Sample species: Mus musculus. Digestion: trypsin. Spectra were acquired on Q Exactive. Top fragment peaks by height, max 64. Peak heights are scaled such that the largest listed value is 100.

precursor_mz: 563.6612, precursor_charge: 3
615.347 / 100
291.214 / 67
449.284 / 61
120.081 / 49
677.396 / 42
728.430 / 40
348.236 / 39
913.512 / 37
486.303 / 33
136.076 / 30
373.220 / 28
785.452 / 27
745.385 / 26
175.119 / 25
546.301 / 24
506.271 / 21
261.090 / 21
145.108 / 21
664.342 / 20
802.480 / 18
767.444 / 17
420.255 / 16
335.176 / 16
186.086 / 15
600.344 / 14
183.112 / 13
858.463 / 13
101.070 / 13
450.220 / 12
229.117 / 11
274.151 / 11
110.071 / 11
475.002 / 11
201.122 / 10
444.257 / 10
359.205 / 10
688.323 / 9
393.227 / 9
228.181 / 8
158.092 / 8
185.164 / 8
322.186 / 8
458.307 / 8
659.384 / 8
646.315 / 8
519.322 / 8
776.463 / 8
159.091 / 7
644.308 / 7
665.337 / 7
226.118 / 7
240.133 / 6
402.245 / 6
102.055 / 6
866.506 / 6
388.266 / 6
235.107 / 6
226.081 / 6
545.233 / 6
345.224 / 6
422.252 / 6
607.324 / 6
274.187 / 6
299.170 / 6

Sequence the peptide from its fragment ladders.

Precursor m/z = 563.6612, charge = 3+, neutral mass = 1687.962 Da.

y ladder (C-terminus first), start = water + proton (19.018):
y1 291.214: +272.196 = K(+144.10)
y2 348.236: +57.022 = G
y3 449.284: +101.048 = T
y5 677.396: +228.112 = a mass that would fit D + L/I, or E + V, or M + P
y6 776.463: +99.067 = V
Subtracting the last y ion from MH+: 912.51 = a stretch that the mass alone does not identify

The b ladder begins at 1.007 (a proton) and is read from the N-terminus:
b1 274.151: +273.144 = E with the terminal +144.10
b2 373.220: +99.069 = V
b3 486.303: +113.083 = L/I
b4 615.347: +129.044 = E
b5 728.430: +113.083 = L/I
b6 785.452: +57.022 = G
b7 913.512: +128.060 = Q

So far the sequence reads (itraq4)-EVLELGQV{228.112}TGK(itraq4), with masses in place of the unread parts. L = Leu or Ile.

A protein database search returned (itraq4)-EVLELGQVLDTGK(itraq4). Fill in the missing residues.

LD weighs 228.111, for the gap of 228.112.
The whole peptide comes to 1687.960 Da, against 1687.962 measured.

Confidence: near certain, 99%
Fragment assignments: 101.070 immonium Q, 102.055 immonium E, 145.108 intact tag, 158.092 internal GQ-CO, 186.086 internal GQ, 201.122 internal LD-CO, 229.117 internal LD, 274.151 b1, 274.187 y1-NH3, 291.214 y1, 299.170 internal LGQ, 345.224 a2, 348.236 y2, 373.220 b2, 449.284 y3, 458.307 a3, 486.303 b3, 546.301 y4-H2O, 615.347 b4, 659.384 y5-H2O, 677.396 y5, 728.430 b5, 767.444 b6-H2O, 776.463 y6, 785.452 b6, 913.512 b7